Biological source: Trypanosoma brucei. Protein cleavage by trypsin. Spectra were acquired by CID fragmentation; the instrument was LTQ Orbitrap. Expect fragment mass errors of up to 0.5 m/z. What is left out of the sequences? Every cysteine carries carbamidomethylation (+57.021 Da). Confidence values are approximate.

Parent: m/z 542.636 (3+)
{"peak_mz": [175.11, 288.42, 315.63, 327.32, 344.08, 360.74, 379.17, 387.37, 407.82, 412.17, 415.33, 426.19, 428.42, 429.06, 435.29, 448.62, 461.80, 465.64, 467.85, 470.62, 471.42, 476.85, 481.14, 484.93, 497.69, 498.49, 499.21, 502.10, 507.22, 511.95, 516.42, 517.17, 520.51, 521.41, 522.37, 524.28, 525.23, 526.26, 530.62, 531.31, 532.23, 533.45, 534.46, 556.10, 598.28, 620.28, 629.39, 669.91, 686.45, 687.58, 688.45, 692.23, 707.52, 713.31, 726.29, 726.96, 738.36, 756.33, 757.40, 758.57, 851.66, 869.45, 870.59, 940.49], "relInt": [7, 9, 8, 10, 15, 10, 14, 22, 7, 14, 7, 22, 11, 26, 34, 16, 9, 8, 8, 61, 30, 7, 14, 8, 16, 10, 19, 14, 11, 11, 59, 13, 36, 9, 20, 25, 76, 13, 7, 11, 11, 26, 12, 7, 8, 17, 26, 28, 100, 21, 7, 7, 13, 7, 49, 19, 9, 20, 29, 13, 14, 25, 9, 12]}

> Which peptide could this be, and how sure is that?
[Gln->pyro-Glu]-QATKDAGTIAGLEVLR
ID confidence: 99%

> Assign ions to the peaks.
175.11 is y1 | 379.17 is b8++ or y7++ | 387.37 is y3 | 412.17 is b4 | 435.29 is b9++ | 461.80 is b10-H2O++ | 470.62 is b10++ | 516.42 is y4 | 556.10 is b12++ | 598.28 is b6 | 620.28 is b13++ | 629.39 is y5 | 669.91 is b14++ | 686.45 is y6 | 687.58 is y6 iso1 | 726.29 is b15++ | 738.36 is b8-H2O | 756.33 is b8 | 757.40 is y7 | 758.57 is y7 iso1 | 869.45 is b9 | 940.49 is b10

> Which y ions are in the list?
y1, y3, y4, y5, y6 and y7.